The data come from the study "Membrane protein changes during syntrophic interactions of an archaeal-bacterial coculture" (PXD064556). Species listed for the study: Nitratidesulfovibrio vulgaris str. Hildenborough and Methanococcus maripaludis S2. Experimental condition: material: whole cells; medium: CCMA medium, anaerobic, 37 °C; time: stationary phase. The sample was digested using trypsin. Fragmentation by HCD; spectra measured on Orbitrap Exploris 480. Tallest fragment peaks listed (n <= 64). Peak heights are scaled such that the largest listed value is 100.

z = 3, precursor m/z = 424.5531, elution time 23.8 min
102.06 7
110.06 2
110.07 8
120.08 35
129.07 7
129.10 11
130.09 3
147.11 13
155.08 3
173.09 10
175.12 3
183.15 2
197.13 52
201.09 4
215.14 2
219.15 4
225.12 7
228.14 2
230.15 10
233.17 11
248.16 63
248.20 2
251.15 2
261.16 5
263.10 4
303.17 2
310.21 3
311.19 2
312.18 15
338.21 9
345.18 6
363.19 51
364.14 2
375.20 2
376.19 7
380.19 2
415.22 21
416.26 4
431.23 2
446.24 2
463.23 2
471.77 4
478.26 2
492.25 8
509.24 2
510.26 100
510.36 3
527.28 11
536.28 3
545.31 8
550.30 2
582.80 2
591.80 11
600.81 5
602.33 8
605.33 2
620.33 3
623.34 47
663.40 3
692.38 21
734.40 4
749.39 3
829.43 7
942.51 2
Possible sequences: {"AEELHFELQR": "99%"}
Calculated monoisotopic mass: 1270.6306 Da; Mass error: +5.4 ppm; Protein's organism: Nitratidesulfovibrio vulgaris; Neutral mass: 1270.637 Da
Explained peaks:
102.06 7 imm. E
110.06 2 ?
110.07 8 imm. H
120.08 35 imm. F
129.07 7 ?
129.10 11 ?
130.09 3 ?
147.11 13 ?
155.08 3 ?
173.09 10 a2
175.12 3 y1
183.15 2 ?
197.13 52 ?
201.09 4 b2
215.14 2 ?
219.15 4 ?
225.12 7 ?
228.14 2 ?
230.15 10 ?
233.17 11 ?
248.16 63 ?
248.20 2 ?
251.15 2 ?
261.16 5 ?
263.10 4 ?
303.17 2 y2
310.21 3 ?
311.19 2 ?
312.18 15 ?
338.21 9 ?
345.18 6 ?
363.19 51 ?
364.14 2 ?
375.20 2 ?
376.19 7 ?
380.19 2 internal ELH
415.22 21 y6^2
416.26 4 y3
431.23 2 ?
446.24 2 ?
463.23 2 ?
471.77 4 y7^2
478.26 2 ?
492.25 8 ?
509.24 2 ?
510.26 100 ?
510.36 3 ?
527.28 11 y8-18^2
536.28 3 y8^2
545.31 8 y4
550.30 2 ?
582.80 2 ?
591.80 11 y9-18^2
600.81 5 y9^2
602.33 8 ?
605.33 2 ?
620.33 3 ?
623.34 47 ?
663.40 3 ?
692.38 21 y5
734.40 4 ?
749.39 3 ?
829.43 7 y6
942.51 2 y7